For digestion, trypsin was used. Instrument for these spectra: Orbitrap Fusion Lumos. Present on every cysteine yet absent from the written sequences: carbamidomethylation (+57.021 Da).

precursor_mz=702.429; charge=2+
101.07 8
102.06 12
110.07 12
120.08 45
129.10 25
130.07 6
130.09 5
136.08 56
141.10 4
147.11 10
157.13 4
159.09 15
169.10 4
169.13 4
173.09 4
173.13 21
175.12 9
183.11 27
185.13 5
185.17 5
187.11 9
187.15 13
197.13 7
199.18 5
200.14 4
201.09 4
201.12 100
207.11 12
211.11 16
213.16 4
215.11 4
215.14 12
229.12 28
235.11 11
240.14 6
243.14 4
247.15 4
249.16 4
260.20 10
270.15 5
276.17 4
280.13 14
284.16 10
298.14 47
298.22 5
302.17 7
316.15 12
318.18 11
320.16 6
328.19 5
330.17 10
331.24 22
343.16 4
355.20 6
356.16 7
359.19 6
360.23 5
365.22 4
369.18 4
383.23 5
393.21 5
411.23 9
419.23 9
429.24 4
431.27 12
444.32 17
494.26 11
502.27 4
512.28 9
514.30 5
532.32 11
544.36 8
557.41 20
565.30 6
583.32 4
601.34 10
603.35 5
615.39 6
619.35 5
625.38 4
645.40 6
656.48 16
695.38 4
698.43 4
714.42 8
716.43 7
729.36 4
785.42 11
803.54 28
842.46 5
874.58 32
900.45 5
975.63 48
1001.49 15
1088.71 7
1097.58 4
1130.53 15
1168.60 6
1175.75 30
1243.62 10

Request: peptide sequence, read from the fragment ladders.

The neutral mass calculated from the precursor m/z 702.429 and charge 2+ is 1402.843 Da.

From the C-terminus, the y series, with water plus one proton (19.018) as its origin:
y1 147.11: +128.09 = K
y2 260.20: +113.09 = L/I
y3 331.24: +71.04 = A
y4 444.32: +113.08 = L/I
y5 557.41: +113.09 = L/I
y6 656.48: +99.07 = V
y7 803.54: +147.06 = F
y8 874.58: +71.04 = A
y9 975.63: +101.05 = T
y10 1088.71: +113.08 = L/I
y11 1175.75: +87.04 = S
MH+ exceeds the last y ion by 228.10, corresponding to perhaps D + L/I, or E + V, or M + P, or N + N (order unknown)

b series from the N-terminal end, starting value H+ (1.007):
b2 229.12: +228.11 = perhaps D + L/I, or E + V, or M + P (order unknown)
b3 316.15: +87.03 = S
b4 429.24: +113.09 = L/I

Putting the steps together: [228.11 Da]SLTAFVLLALK. This is not a full sequence. L = Leu or Ile.

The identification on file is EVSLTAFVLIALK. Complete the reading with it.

Gap 228.11 -> EV (228.111)
Calculated mass 1402.844 Da; observed 1402.843 Da.

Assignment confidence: 0.99
Peaks accounted for:
a1 102.06
Imm-F 120.08
y1-H2O 129.10
y1-NH3 130.09
y1 147.11
internal IA-CO 157.13
internal VS-H2O 169.10
internal TA 173.09
internal IA 185.13
internal VL-CO 185.17
internal VS 187.11
internal LT-CO 187.15
internal LT-H2O 197.13
a2 201.12
b2-H2O 211.11
internal VL 213.16
internal LT 215.14
b2 229.12
internal FV 247.15
y2 260.20
internal SLT-H2O 284.16
b3-H2O 298.14
internal LIA 298.22
internal SLT 302.17
b3 316.15
internal AFV 318.18
internal TAF 320.16
y3 331.24
internal FVL 360.23
b4-H2O 411.23
internal TAFV 419.23
b4 429.24
internal AFVL 431.27
y4 444.32
b5-H2O 512.28
y5 557.41
b6-H2O 583.32
y6 656.48
y7 803.54
y8 874.58
y9 975.63
y10 1088.71
y11 1175.75